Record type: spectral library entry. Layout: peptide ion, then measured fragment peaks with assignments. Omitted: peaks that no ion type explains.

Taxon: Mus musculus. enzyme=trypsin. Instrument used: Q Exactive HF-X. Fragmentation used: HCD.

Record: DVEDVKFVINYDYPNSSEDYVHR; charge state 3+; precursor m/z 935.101
215.103 ... 13 <b2>
312.178 ... 9 <y2>
393.140 ... 8 <internal-NYD>
459.168 ... 13 <b4>
558.240 ... 10 <b5>
574.308 ... 15 <y4>
602.272 ... 44 <y10^2>
683.804 ... 13 <y11^2>
689.335 ... 9 <y5>
818.382 ... 9 <y6>
833.400 ... 12 <b7>
1106.487 ... 21 <y9>
1203.534 ... 100 <y10>
1366.597 ... 11 <y11>
1437.688 ... 18 <b12>
1481.634 ... 8 <y12>
Est. probability: 99%